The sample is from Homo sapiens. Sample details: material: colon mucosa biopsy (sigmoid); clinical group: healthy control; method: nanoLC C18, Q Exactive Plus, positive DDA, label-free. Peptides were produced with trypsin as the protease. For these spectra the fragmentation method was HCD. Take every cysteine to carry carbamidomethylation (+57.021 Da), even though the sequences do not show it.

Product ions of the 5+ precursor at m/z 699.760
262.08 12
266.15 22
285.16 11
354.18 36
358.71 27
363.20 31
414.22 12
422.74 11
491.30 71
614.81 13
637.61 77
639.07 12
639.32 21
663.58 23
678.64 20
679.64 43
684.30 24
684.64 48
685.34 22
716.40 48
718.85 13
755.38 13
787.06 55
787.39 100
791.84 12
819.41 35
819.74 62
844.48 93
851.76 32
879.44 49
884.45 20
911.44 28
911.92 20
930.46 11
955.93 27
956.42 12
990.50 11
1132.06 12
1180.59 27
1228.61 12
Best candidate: KPPPAPQQPPPPPAPHPQQHPQQHPQNQAHGK with an M+1 precursor [50%] / KPPPAPQQPPPPPAPHPQQ[Deamidated]HPQQHPQNQAHGK [20%] / KPPPAPQQPPPPPAPHPQ[Deamidated]QHPQQHPQNQAHGK [15%] / other [15%]
Species: Homo sapiens | Neutral mass: 3493.764 Da (M+1 peak)
Peak annotations for the first candidate:
262.08 12 n/a
266.15 22 internal PPA
285.16 11 n/a
354.18 36 internal PQQ
358.71 27 b7++
363.20 31 internal PPPA
414.22 12 b8-NH3++
422.74 11 b8++
491.30 71 b5+
614.81 13 n/a
637.61 77 n/a
639.07 12 n/a
639.32 21 n/a
663.58 23 n/a
678.64 20 n/a
679.64 43 n/a
684.30 24 n/a
684.64 48 n/a
685.34 22 y12++
716.40 48 b7+
718.85 13 n/a
755.38 13 n/a
787.06 55 y21+++
787.39 100 y21+++ isotope
791.84 12 n/a
819.41 35 y22+++
819.74 62 y22+++ isotope
844.48 93 b8+
851.76 32 y23+++
879.44 49 y8+
884.45 20 n/a
911.44 28 n/a
911.92 20 n/a
930.46 11 y16++
955.93 27 n/a
956.42 12 n/a
990.50 11 n/a
1132.06 12 n/a
1180.59 27 n/a
1228.61 12 y22++